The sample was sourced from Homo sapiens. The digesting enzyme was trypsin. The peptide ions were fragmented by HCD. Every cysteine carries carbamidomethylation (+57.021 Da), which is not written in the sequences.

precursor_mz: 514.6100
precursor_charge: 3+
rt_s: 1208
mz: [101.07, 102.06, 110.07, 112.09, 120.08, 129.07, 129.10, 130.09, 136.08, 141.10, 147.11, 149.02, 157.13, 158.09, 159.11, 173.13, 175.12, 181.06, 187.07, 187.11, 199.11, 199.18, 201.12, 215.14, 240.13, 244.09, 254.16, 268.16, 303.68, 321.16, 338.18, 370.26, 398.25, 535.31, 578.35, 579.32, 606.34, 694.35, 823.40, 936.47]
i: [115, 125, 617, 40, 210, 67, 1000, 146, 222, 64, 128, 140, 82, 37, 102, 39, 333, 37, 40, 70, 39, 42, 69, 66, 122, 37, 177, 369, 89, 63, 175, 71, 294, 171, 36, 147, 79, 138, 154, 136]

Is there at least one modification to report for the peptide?
The answer is no.

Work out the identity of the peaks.
101.07 (imm Q) | 102.06 (imm E) | 110.07 (imm H) | 112.09 (imm R-17) | 136.08 (imm Y) | 158.09 (y1-17) | 175.12 (y1) | 244.09 (int DQ) | 268.16 (b4^2) | 303.68 (b5^2) | 321.16 (y2-17) | 338.18 (y2) | 370.26 (a3) | 398.25 (b3) | 535.31 (b4) | 579.32 (y4) | 694.35 (y5) | 823.40 (y6) | 936.47 (y7)

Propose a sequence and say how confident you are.
RLQHALEDQIYR
Confidence in the match: confident, 99%

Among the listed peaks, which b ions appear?
b3, b4 and b5.

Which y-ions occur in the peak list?
y1, y2, y4, y5, y6 and y7.

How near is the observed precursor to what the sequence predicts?
The deviation from the calculated m/z of 514.6110 is -1.8 ppm.

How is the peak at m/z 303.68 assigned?
At m/z 303.68 the ion is b5^2, which denotes the first 5 residues (RLQHA), charge 2+.